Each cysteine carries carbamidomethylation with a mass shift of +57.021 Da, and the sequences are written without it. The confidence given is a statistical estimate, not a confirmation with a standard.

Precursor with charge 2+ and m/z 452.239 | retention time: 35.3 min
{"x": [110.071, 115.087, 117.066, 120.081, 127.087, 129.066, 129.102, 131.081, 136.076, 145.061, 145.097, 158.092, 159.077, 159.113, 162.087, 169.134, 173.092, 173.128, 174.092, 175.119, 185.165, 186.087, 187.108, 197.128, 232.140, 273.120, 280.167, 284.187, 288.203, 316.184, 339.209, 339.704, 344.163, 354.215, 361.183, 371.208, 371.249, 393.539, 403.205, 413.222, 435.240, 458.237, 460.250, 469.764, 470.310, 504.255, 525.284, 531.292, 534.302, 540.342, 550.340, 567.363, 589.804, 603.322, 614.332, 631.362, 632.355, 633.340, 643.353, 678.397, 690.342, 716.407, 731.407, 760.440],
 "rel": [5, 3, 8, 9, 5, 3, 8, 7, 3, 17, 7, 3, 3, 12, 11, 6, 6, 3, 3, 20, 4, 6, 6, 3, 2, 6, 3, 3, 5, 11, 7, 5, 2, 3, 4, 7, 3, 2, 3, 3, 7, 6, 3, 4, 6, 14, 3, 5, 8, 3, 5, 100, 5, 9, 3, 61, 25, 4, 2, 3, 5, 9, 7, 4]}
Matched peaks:
* 117.066 = a2+
* 145.061 = b2+
* 158.092 = y1-NH3+
* 175.119 = y1+
* 273.120 = b3+
* 284.187 = y5-CH4SO++
* 288.203 = y2+
* 316.184 = y5++
* 344.163 = int PVM(+15.99)
* 435.240 = y3+
* 470.310 = y4-CH4SO+
* 534.302 = y4+
* 567.363 = y5-CH4SO+
* 614.332 = y5-NH3+
* 631.362 = y5+
Candidates: {"SGQPVM(+15.99)IR": "99%"}
PTMs: oxidation on M6; Molecular formula: C37H66N12O12S; Calculated monoisotopic mass: 902.4644 Da; Backbone bonds with an ion: 6 of 7; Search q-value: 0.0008; From protein: Uncharacterized protein (A4S10_01059, A0A066RVX7); Position in protein: 43-50; Taxon: Mycobacterium tuberculosis; Order taken from the database: S1-G2
Likely also present: SVLVTGGNR, 2+, precursor 451.76. Ions: b2+ 187.108, y4+ 403.205, y5+ 504.255, y6+ 603.322, y7+ 716.407

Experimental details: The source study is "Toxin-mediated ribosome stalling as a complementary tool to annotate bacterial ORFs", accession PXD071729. Sample from Mycobacterium tuberculosis H37Rv. Digestion enzyme: trypsin. The mass spectrometer was Orbitrap Eclipse.